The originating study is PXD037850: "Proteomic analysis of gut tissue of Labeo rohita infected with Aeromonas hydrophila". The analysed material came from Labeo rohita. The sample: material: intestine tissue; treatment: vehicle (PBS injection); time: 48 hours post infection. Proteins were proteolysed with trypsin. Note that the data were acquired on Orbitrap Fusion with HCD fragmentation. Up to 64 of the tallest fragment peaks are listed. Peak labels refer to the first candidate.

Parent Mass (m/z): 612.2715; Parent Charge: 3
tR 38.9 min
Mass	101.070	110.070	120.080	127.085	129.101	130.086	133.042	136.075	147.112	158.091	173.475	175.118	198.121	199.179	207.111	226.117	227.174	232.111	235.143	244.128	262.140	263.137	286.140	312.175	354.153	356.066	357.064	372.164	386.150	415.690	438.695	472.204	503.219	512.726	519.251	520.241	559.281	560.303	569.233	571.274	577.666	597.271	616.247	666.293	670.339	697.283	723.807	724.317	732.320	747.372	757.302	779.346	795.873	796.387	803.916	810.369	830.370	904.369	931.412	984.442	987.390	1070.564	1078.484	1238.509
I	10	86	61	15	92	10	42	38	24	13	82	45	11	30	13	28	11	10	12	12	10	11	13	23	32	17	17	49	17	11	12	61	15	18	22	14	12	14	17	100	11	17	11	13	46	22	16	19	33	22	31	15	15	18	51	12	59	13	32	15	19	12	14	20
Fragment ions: 101.070 (Q immonium) | 110.070 (H immonium) | 120.080 (F immonium) | 133.042 (C(cam) immonium) | 136.075 (Y immonium) | 158.091 (y1-NH3) | 175.118 (y1) | 198.121 (int. PQ-CO) | 207.111 (a2) | 226.117 (int. PQ) | 286.140 (y4++) | 312.175 (y2) | 354.153 (b3-H2O) | 372.164 (b3) | 386.150 (int. PQC(+57.02)) | 415.690 (y6++) | 472.204 (y3) | 571.274 (y4) | 597.271 (b5) | 670.339 (y5) | 723.807 (y11-NH3++) | 732.320 (y11++) | 757.302 (b6) | 830.370 (y6) | 904.369 (b7) | 931.412 (y7) | 1078.484 (y8) | 1238.509 (y9)
Best candidate: AYHPQC(+57.02)FTC(+57.02)VVC(+57.02)HR
Estimated probability: 99%
Chemical formula: C78H115N25O21S3
Precursor mass error: +3.6 ppm
Share of listed intensity explained: 56%
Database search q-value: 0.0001
Measured neutral mass: 1833.793 Da
Residues the ladder does not order: A1-H3, P4-Q5